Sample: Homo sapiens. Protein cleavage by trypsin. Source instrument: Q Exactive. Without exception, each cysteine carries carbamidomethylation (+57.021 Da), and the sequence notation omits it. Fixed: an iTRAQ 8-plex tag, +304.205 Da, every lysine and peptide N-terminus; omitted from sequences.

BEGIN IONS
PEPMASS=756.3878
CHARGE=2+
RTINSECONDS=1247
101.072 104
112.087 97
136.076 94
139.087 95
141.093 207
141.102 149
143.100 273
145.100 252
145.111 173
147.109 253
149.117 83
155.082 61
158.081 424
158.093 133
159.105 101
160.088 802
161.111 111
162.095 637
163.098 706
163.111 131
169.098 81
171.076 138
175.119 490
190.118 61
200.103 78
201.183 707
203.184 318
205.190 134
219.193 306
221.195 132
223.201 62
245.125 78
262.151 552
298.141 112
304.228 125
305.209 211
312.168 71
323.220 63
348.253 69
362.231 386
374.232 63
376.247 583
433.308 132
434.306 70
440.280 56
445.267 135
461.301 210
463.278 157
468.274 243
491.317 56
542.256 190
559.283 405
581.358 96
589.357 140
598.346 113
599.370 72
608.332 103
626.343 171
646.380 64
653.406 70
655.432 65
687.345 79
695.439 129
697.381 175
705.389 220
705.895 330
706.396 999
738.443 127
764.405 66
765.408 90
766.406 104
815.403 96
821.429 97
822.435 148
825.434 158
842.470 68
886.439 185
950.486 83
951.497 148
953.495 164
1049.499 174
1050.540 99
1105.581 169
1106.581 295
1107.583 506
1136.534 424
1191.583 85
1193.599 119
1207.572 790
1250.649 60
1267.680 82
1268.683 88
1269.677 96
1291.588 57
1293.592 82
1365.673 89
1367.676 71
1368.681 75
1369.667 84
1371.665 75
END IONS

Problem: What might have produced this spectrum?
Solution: ASYAQQPAESR
ID confidence: very high, 99%

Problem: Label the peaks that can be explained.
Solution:
mz,ion
101.072,imm Q
112.087,imm R-NH3
136.076,imm Y
158.093,y_1-NH3
175.119,y_1
245.125,y_2-NH3
262.151,y_2
298.141,internal-PAE
348.253,a_1
376.247,b_1
445.267,b_2-H2O
463.278,b_2
542.256,y_5-NH3
559.283,y_5
598.346,a_3
608.332,b_3-H2O
626.343,b_3
687.345,y_6
697.381,b_4
815.403,y_7
825.434,b_5
886.439,y_8
953.495,b_6
1049.499,y_9
1050.540,b_7
1136.534,y_10
1250.649,b_9

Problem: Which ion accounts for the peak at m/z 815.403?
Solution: What appears at m/z 815.403 is y_7, namely the last 7 residues (QQPAESR), charge 1+.

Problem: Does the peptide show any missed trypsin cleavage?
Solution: None.

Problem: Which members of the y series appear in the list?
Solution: y1, y2, y5, y6, y7, y8, y9 and y10.

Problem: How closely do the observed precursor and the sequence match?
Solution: Calc. m/z 756.3914, error -4.8 ppm.